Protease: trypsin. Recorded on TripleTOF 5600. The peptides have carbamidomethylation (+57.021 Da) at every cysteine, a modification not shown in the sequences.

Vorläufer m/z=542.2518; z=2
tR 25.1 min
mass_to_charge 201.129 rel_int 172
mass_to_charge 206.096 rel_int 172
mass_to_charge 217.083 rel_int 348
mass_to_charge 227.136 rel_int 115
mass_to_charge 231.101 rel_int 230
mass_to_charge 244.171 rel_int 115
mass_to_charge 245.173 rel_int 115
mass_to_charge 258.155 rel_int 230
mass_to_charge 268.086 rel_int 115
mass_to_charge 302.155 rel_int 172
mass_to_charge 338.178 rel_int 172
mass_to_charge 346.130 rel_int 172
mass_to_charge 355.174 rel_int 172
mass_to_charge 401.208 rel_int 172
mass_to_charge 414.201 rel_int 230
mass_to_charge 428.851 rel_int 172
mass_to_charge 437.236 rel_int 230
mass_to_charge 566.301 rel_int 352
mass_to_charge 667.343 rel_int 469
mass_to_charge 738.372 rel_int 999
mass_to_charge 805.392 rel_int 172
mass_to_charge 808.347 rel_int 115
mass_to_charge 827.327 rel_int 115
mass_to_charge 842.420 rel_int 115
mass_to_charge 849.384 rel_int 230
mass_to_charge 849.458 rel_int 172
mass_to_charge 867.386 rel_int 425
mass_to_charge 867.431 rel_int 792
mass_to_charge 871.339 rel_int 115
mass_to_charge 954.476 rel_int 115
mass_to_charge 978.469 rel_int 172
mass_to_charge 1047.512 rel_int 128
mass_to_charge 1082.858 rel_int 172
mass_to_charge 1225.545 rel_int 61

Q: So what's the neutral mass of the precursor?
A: The expression (m/z − 1.00728) × 2 evaluates to 1082.489 Da.

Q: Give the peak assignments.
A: y2 +YR (338.178) | y4 +EV (566.301) | y5 +T (667.343) | y6 +A (738.372) | y7 +E (867.431) | b2 +SE (217.083) | b3 +E (346.130) | y8-18 (978.469) | int TE (231.101) | int ATEV (401.208)

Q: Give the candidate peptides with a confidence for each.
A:
1. SEEATEVYR: very strong

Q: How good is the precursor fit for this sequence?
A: The mass error is +0.9 ppm, as the calculated m/z is 542.2513.

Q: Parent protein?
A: N-alpha-acetyltransferase 15, NatA auxiliary subunit (A0A8C7V7X5), residues 240 to 248; number of other genes with the same peptide: 8.